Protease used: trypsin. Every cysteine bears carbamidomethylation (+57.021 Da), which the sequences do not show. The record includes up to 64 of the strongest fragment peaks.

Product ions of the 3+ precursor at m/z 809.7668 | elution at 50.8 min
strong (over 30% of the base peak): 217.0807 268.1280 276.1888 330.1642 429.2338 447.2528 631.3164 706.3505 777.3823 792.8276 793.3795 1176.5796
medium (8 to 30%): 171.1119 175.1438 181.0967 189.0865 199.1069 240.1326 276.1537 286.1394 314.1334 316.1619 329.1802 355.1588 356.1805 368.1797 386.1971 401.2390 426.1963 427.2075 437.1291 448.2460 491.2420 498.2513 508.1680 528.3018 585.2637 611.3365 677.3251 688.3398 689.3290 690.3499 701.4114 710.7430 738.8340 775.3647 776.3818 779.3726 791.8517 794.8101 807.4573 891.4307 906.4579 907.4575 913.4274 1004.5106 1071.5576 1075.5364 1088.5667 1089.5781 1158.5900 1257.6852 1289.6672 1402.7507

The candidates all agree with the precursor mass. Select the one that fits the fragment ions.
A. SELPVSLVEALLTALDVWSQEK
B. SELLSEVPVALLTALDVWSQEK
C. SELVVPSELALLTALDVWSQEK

Candidate C, SELVVPSELALLTALDVWSQEK. Matched fragment ions of the b and y series: 12 for A, 12 for B and 14 for C.

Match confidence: 90%
Fragment assignments: a2 (189.0865) | b2 (217.0807) | y2 (276.1537) | internal PSE (314.1334) | b3 (330.1642) | y3-H2O (386.1971) | a4 (401.2390) | b4 (429.2338) | y4 (491.2420) | internal PSELA (498.2513) | b5 (528.3018) | internal PSELAL (611.3365) | y5 (677.3251) | y6 (776.3818) | y7 (891.4307) | y8 (1004.5106) | y9 (1075.5364) | y10-H2O (1158.5900) | y10 (1176.5796) | y11 (1289.6672) | y12 (1402.7507)